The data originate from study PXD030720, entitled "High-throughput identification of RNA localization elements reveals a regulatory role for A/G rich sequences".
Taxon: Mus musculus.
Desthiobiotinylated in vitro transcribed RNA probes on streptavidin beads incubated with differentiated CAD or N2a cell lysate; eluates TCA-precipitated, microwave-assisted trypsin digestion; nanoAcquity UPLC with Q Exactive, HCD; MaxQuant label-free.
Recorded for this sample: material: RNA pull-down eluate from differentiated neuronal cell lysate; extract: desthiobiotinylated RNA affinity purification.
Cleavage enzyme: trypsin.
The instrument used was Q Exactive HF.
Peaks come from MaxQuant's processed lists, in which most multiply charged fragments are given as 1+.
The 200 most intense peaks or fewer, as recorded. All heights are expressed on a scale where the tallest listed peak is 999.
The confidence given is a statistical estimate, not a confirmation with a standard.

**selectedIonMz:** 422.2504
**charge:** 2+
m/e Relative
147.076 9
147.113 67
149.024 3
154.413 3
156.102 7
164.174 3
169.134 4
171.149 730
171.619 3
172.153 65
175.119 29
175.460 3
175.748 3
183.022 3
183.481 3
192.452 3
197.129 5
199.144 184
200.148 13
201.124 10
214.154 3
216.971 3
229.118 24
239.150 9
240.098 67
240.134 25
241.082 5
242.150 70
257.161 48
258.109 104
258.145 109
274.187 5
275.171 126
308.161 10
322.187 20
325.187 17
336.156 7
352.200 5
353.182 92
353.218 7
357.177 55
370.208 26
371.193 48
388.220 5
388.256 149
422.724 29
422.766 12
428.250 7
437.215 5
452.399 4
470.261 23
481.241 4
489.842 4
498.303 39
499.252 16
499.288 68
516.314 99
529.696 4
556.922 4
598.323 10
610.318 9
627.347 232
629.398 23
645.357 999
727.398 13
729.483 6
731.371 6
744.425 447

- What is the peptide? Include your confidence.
  VVEQLQK - confident

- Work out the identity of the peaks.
  645.357 → y5
171.149 → a2
744.425 → y6
627.347 → y5-H2O
199.144 → b2
388.256 → y3
275.171 → y2
258.145 → y2-NH3
258.109 → internal EQ
516.314 → y4
353.182 → internal EQL-H2O
242.150 → internal QL
499.288 → y4-NH3
147.113 → y1
240.098 → internal EQ-H2O
172.153 → a2 13C
357.177 → internal VEQ
257.161 → y2-H2O
371.193 → internal EQL
498.303 → y4-H2O
370.208 → internal QLQ
229.118 → internal VE
470.261 → internal VEQL
499.252 → internal EQLQ
200.148 → b2 13C
727.398 → y6-NH3
201.124 → internal VE-CO
214.154 → internal QL-CO

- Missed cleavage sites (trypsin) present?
  Missed cleavages: none.

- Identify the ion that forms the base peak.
  The peak at m/z 645.357 belongs to y5, i.e. the last 5 residues (EQLQK), charge 1+.

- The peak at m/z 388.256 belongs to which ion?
  m/z 388.256, ion y3, the last 3 residues (LQK), charge 1+.